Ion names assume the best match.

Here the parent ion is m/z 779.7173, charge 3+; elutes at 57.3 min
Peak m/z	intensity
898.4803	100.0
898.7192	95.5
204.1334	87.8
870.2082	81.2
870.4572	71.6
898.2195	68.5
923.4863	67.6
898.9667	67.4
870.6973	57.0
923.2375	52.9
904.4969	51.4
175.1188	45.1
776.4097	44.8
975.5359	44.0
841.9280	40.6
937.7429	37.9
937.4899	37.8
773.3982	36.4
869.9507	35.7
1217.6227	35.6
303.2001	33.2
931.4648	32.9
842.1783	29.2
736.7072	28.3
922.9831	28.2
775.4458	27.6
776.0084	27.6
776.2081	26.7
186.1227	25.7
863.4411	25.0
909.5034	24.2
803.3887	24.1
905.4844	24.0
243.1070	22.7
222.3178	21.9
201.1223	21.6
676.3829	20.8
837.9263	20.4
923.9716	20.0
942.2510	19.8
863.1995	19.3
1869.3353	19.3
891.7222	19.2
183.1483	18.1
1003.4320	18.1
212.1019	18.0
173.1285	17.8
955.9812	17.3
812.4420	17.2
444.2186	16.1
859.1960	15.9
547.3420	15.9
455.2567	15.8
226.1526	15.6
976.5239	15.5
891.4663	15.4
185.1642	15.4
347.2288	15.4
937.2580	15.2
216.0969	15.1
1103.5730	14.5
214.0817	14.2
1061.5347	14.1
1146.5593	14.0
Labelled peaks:
| m/z | ion |
|---|---|
| 904.4969 | y8 |
| 975.5359 | y9 |
| 773.3982 | y14^2 |
| 1217.6227 | y11 |
| 775.4458 | y7 |
| 676.3829 | y6 |
| 1003.4320 | b11-18 |
| 547.3420 | y5 |
| 347.2288 | y3 |
| 1103.5730 | y10 |
| 214.0817 | b3-18 |
Top hit: SSGASSESVQTVNQAEVESLTVK (90%)
Mods: none; Formula: C95H161N27O41; Share of listed intensity explained: 14%; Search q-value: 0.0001; From protein: Oxidation resistance protein 1 (OXR1, Q8N573); Position in protein: 363-385; Organism: Homo sapiens; Stretches of unproven order: S1-V9, Q10-V12, S19-L20, T21-K23

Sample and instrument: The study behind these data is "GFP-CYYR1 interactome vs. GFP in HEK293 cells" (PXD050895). The sample was taken from Homo sapiens. The sample: strain: HEK293; material: cell lysate; extract: GFP-Trap affinity pull-down. Digestion: trypsin. Instrument and fragmentation method: Q Exactive HF-X, HCD.